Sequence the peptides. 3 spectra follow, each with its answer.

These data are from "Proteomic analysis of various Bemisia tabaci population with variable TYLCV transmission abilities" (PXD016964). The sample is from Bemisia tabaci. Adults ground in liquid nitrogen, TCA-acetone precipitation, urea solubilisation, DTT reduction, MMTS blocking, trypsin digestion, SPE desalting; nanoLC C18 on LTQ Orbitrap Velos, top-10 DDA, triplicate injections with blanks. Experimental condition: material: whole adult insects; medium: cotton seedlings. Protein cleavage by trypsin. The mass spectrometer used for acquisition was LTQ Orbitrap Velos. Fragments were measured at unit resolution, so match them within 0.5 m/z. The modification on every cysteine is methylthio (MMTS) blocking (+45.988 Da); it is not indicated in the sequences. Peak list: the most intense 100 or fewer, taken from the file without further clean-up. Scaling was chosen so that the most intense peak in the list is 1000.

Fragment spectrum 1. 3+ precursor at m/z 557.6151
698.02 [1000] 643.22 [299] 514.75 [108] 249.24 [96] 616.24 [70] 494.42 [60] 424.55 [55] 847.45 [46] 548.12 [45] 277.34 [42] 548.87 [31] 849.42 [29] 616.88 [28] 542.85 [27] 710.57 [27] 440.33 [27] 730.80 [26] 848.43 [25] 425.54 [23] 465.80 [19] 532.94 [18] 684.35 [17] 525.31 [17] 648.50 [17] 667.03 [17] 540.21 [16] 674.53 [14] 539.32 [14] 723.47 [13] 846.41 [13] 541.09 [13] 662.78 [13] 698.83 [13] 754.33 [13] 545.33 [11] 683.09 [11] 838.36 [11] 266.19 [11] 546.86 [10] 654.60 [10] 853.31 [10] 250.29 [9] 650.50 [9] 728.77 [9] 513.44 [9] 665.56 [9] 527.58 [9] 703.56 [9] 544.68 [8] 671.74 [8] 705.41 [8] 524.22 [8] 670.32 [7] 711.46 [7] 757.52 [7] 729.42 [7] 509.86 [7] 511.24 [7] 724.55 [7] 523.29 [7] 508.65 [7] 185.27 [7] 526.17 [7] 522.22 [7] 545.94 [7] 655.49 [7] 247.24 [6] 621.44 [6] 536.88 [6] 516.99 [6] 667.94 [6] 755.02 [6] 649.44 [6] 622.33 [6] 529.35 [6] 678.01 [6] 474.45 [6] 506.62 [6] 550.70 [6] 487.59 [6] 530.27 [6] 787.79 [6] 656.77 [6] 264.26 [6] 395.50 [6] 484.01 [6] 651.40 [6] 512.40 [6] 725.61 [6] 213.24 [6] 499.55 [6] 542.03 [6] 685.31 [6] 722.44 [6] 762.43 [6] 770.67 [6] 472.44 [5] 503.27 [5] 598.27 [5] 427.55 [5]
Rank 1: YIYLMGLQDRNER (high)
Chemical formula: C73H115N21O22S; Bonds covered: 3 of 12; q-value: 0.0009
Fragment assignments: y11 2+ = 698.02, a2 = 249.24, y8 2+ = 494.42, b2 = 277.34, b3 = 440.33

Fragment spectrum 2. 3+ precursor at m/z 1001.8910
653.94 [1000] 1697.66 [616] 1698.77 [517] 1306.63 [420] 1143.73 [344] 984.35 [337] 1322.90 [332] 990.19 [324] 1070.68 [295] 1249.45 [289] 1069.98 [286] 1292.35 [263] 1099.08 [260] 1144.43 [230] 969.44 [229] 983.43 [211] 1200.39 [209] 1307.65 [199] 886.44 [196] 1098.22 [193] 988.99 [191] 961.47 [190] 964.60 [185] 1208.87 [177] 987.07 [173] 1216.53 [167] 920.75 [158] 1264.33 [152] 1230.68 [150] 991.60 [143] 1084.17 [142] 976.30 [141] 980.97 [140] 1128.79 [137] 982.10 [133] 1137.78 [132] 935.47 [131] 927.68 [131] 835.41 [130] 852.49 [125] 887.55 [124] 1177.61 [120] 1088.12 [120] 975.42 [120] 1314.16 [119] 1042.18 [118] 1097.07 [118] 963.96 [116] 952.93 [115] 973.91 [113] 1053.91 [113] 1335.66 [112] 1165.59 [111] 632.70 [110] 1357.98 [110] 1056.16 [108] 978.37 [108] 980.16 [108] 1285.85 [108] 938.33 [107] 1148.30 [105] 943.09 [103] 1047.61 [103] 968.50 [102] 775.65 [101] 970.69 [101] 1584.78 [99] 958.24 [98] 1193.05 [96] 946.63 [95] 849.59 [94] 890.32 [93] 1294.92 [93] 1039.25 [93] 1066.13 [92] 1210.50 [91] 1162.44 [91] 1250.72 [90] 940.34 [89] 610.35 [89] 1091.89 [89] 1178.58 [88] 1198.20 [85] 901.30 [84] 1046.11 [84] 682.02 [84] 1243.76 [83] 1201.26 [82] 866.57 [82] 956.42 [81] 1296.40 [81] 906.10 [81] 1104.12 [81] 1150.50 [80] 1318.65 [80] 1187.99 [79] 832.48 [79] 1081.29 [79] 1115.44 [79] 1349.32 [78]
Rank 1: VVAVIGAVVDVQFDGDLPPILNALEVANR (high)
Chemical formula: C136H223N35O41; Bonds covered: 11 of 28; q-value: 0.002
Fragment assignments: y12 2+ = 653.94, b17 = 1697.66, b17 isotope = 1698.77, y12 = 1306.63, b26 2+ = 1322.90, y12 isotope = 1307.65, y8 = 886.44, b24 2+ = 1208.87, y18 2+ = 991.60, y17 2+ = 927.68, y8 isotope = 887.55, y21 2+ = 1148.30, b16 = 1584.78, b19 2+ = 946.63, b17 2+ = 849.59, b7 = 610.35, b12 = 1150.50, y25 2+ = 1318.65, b27-H2O 2+ = 1349.32

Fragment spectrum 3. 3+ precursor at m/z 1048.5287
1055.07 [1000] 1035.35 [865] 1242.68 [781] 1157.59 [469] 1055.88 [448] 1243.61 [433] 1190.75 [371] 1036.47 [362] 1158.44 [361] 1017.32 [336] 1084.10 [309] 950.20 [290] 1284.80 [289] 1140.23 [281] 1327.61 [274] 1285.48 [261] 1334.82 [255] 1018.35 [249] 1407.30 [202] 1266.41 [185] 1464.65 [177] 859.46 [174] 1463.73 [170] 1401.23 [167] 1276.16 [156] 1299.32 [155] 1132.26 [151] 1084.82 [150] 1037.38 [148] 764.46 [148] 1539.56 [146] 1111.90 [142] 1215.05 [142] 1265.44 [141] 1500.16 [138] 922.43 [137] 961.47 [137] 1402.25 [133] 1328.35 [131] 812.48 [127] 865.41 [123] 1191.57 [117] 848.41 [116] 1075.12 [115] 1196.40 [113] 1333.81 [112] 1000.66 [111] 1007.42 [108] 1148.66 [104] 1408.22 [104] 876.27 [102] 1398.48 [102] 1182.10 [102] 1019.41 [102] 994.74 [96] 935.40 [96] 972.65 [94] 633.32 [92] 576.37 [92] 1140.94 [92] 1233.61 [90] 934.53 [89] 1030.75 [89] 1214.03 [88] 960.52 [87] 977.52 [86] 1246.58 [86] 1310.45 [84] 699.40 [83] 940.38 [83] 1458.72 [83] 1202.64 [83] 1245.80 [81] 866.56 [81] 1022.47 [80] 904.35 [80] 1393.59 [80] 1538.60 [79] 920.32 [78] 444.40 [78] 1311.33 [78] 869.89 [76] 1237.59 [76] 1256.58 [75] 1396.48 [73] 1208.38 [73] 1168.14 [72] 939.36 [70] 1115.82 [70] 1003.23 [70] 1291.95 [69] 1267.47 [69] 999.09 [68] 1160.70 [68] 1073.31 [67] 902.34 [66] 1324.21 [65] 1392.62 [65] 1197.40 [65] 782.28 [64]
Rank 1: ALYEVGMTGIPIFNVNNNCSTGSSALLLAK (very high)
Chemical formula: C137H223N35O43S3; Bonds covered: 17 of 29; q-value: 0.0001
Fragment assignments: y20 2+ = 1055.07, b10 = 1035.35, y23 2+ = 1190.75, b10 isotope = 1036.47, y18 2+ = 950.20, y25 2+ = 1284.80, y22 2+ = 1140.23, b27 2+ = 1407.30, y9 = 859.46, b28 2+ = 1463.73, b7 = 764.46, y21 2+ = 1111.90, b23 2+ = 1215.05, b9 = 922.43, b8 = 865.41, y12 = 1196.40, b6 = 633.32, b5 = 576.37, y10 = 960.52, y13 = 1310.45, b12 = 1245.80, b8 isotope = 866.56, b9-H2O = 904.35, y15 = 1538.60, y4 = 444.40, y13 isotope = 1311.33, b13 = 1392.62, y12 isotope = 1197.40